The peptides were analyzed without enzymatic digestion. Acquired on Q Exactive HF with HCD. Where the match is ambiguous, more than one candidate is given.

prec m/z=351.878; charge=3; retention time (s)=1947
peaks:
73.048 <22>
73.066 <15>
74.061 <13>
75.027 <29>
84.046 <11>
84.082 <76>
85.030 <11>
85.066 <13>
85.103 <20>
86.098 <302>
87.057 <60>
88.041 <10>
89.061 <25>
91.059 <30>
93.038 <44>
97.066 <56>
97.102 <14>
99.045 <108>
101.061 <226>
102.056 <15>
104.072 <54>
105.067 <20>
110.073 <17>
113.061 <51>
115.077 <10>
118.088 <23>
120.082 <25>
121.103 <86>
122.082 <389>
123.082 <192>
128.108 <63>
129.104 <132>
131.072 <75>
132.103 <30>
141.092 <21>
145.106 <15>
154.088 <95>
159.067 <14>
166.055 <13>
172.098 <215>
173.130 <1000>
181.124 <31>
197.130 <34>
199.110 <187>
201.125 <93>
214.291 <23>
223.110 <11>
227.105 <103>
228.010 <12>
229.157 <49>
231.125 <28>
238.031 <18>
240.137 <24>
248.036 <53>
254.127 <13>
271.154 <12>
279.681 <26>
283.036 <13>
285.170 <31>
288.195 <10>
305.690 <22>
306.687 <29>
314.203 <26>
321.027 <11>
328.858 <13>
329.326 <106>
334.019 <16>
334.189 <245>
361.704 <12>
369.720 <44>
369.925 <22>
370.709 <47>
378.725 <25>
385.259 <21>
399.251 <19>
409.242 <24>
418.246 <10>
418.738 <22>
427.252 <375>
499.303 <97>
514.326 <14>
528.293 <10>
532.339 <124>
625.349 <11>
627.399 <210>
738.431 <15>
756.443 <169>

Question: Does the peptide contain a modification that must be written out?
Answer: None to report.

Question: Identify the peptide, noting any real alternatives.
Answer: SIPEKNRPL
How sure: 0.99

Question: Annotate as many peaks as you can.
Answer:
- 84.046: immonium E-H2O
- 84.082: immonium K-NH3
- 86.098: immonium L/I
- 87.057: immonium N
- 102.056: immonium E
- 132.103: y1
- 173.130: a2
- 199.110: int. PE-CO
- 201.125: b2
- 227.105: int. PE
- 229.157: y2
- 271.154: int. NR
- 285.170: y7^3
- 305.690: y5-NH3^2
- 314.203: y5^2
- 369.720: y6-H2O^2
- 378.725: y6^2
- 385.259: y3
- 399.251: int. KNR
- 418.246: y7-H2O^2
- 418.738: y7-NH3^2
- 427.252: y7^2
- 499.303: y4
- 528.293: int. EKNR
- 625.349: int. PEKNR
- 627.399: y5
- 738.431: y6-H2O
- 756.443: y6